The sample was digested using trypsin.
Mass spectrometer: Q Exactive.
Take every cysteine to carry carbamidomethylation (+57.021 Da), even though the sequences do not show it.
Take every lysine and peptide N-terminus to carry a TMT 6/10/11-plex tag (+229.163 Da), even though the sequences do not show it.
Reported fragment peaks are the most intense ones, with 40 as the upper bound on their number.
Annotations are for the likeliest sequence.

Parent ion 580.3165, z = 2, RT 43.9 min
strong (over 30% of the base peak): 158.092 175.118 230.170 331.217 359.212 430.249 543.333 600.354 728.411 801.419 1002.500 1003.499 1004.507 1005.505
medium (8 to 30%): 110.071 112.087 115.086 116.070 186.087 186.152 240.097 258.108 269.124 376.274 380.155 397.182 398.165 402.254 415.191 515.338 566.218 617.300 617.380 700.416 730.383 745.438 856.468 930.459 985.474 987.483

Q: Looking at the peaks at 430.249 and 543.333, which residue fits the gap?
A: Peak-to-peak difference 113.084; matches leucine or isoleucine (L/I), residue mass 113.084.

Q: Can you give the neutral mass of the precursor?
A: A neutral mass of 1158.618 Da follows from (m/z − 1.00728) × 2.

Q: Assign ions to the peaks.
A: 175.118 = y1 +R; 617.300 = y5; 730.383 = y6 +L; 801.419 = y7 +A; 359.212 = b1 +E; 430.249 = b2 +A; 543.333 = b3 +L; 600.354 = b4 +G; 728.411 = b5 +Q; 856.468 = b6 +Q; 158.092 = y1-NH3; 415.191 = y3-NH3; 331.217 = a1; 402.254 = a2; 515.338 = a3; 700.416 = a5; 186.087 = internal-GQ; 240.097 = internal-QE-H2O; 258.108 = internal-QE; 112.087 = imm(R-NH3); 230.170 = cleaved tag

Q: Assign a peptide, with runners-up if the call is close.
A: EALGQQER
Confidence in the match: firm

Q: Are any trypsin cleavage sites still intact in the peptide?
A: It has none.